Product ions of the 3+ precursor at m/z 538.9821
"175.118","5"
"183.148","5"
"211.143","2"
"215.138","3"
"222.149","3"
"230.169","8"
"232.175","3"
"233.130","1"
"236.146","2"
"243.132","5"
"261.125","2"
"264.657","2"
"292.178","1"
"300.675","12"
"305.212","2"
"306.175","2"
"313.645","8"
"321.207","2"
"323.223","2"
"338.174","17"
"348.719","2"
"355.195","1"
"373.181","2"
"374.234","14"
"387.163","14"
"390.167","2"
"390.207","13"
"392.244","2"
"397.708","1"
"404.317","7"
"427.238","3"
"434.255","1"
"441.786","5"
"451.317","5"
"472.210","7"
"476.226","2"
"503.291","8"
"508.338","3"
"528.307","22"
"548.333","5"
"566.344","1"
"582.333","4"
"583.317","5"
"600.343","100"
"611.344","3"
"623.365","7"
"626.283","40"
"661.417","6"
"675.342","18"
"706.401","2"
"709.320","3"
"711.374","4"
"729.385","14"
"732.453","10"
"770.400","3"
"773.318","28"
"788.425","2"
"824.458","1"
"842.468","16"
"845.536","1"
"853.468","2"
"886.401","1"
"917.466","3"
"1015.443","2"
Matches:
#1 [+304.2071]-ATALAIM[+15.9949]GDK[+304.2071], 0.90
Modifications: a TMTpro tag on the N-terminus, oxidation on M7 and a TMTpro tag on K10; Monoisotopic mass: 1613.9308 Da; Neutral mass: 1613.924 Da
Peak assignments: 451.317 [y1], 566.344 [y2], 623.365 [y3], 770.400 [y4], 548.333 [b3], 661.417 [b4], 732.453 [b5], 845.536 [b6], 706.401 [y4-CH4SO], 611.344 [y9-H2O++], 305.212 [intact tag]

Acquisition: Conditions of this sample: fraction: 7. Digest: trypsin. Precursor fragmentation: HCD.